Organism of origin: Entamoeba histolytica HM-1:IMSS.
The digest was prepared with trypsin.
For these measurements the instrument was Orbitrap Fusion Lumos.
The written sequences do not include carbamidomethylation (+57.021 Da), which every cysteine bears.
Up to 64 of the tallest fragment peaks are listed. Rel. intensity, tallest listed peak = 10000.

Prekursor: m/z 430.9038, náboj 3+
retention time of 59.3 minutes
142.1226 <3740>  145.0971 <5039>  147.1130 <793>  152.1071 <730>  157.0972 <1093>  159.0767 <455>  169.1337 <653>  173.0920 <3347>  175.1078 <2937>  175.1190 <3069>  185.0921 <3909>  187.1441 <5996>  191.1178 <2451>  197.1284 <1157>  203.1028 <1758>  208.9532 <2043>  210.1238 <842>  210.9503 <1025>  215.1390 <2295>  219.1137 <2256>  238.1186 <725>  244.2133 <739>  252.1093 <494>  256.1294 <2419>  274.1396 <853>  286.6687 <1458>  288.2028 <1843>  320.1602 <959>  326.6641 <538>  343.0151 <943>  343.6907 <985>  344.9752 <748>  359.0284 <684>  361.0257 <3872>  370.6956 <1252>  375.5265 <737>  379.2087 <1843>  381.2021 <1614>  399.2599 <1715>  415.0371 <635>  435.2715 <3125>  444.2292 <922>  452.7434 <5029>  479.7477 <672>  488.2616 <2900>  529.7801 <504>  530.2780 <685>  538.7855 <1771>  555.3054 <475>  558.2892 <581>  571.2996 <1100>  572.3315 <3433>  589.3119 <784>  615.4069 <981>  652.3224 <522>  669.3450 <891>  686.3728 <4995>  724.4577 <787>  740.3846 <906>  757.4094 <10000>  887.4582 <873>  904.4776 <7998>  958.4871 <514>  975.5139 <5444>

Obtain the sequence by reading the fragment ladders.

Neutral mass 1289.690 Da (precursor m/z 430.9038, 3+).

The y ions, taken from the C-terminus, build up from water plus a proton (19.018):
y1 175.1190: +156.1012 = R
y2 288.2028: +113.0838 = L/I
y3 435.2715: +147.0687 = F
y4 572.3315: +137.0600 = H
y5 686.3728: +114.0413 = N
y6 757.4094: +71.0366 = A
y7 904.4776: +147.0682 = F
y8 975.5139: +71.0363 = A
Taking the last y ion from MH+ leaves 315.18 = an unresolved gap

Sequence with mass gaps: [gap 315.18]AFANHFLR. I and L are not distinguished.

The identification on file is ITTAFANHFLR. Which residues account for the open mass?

315.18: ITT, 315.179 by calculation
Peptide mass: 1289.688 Da (calculated).

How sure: confident
Ion assignments:
145.0971 int TA-CO
173.0920 int TA
175.1078 int TT-CO
175.1190 y1
185.0921 int TT-H2O
187.1441 a2
191.1178 int AF-CO
197.1284 b2-H2O
203.1028 int TT
215.1390 b2
219.1137 int AF
252.1093 int NH
256.1294 int TTA-H2O
274.1396 int TTA
286.6687 y4++
288.2028 y2
320.1602 int TAF
343.6907 y5++
370.6956 y6-NH3++
379.2087 y6++
435.2715 y3
444.2292 y7-NH3++
452.7434 y7++
479.7477 y8-NH3++
488.2616 y8++
529.7801 y9-H2O++
538.7855 y9++
555.3054 y4-NH3
572.3315 y4
589.3119 y10++
669.3450 y5-NH3
686.3728 y5
740.3846 y6-NH3
757.4094 y6
887.4582 y7-NH3
904.4776 y7
958.4871 y8-NH3
975.5139 y8